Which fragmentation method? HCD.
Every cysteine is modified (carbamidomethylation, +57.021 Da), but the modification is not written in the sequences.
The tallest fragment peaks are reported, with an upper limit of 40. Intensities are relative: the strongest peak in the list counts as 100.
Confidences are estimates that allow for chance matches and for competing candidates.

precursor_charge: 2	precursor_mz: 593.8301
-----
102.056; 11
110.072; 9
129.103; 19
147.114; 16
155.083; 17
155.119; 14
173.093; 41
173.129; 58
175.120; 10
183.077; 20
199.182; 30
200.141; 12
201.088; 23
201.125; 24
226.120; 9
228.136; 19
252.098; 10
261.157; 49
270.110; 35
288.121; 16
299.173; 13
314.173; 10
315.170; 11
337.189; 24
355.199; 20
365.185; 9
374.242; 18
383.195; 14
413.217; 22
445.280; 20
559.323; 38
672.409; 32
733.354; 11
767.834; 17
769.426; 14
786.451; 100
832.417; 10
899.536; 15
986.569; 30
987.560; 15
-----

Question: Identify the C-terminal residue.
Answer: The residue is lysine (K).

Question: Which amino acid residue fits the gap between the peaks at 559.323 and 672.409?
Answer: Difference 113.086, in line with leucine or isoleucine (L/I) (residue mass 113.084).

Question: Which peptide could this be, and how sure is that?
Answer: EASINLNAINK
Assignment confidence: confident
Could also be: -

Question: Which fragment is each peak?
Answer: 147.114 is y1; 261.157 is y2; 374.242 is y3; 445.280 is y4; 559.323 is y5; 672.409 is y6; 786.451 is y7; 899.536 is y8; 986.569 is y9; 201.088 is b2; 288.121 is b3; 129.103 is y1-H2O; 769.426 is y7-NH3; 183.077 is b2-H2O; 270.110 is b3-H2O; 383.195 is b4-H2O; 102.056 is a1; 173.093 is a2; 173.129 is internal-SI-CO; 200.141 is internal-IN-CO; 201.125 is internal-SI; 228.136 is internal-IN; 299.173 is internal-LNA; 315.170 is internal-SIN; 413.217 is internal-NLNA

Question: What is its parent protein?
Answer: Fructose-bisphosphate aldolase A (ALDOA, P04075), residues 279 to 289.

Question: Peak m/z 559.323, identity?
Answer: m/z 559.323, ion y5, the last 5 residues (NAINK), charge 1+.

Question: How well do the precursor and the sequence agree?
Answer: Using the theoretical m/z of 593.8250, one obtains an error of +8.7 ppm.

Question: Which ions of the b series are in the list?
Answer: b2 and b3.